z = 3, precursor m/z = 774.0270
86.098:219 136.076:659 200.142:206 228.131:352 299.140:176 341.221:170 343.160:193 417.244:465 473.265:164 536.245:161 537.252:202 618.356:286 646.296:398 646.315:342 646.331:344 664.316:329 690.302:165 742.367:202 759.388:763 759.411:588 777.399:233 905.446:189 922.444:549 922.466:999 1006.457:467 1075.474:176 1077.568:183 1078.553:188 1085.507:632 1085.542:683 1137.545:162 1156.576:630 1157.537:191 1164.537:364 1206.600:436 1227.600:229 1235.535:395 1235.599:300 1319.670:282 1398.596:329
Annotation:
  417.244 y3 +LER
  646.315 y5 +ND
  759.411 y6 +L
  922.466 y7 +Y
  1085.542 y8 +Y
  1156.576 y9 +A
  1227.600 y10 +A
  536.245 b4
  664.316 b5 +Q
  777.399 b6 +L
  1006.457 b8 +ND
  1164.537 b10 +SA
  742.367 y6-NH3
  905.446 y7-NH3
  646.296 b5-H2O
  759.388 b6-H2O
  1075.474 b9-H2O
  86.098 imm(L/I)
  136.076 imm(Y)
First choice: SREYQLNDSAAYYLNDLER
Estimated probability: 99%
Modified residues: none
Molecular formula: C100H150N28O36
Calculated mass: 2319.0768 Da
Bonds covered: 11 of 18
Species: Homo sapiens
Measured neutral mass: 2319.059 Da
Order taken from the database: S1-Y4, N7-D8, N15-D16, L17-R19

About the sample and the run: Sample species: Homo sapiens. Tryptic peptides from 4 µg cell lysate, injected onto 2 m monolithic silica C18 capillary column (100 µm i.d.), 8 h gradient at 500 nL/min, TripleTOF 5600. Experimental condition: material: induced pluripotent stem cells; strain: 32R1-P32. Digestion of the proteins employed trypsin. Instrument used: TripleTOF 5600.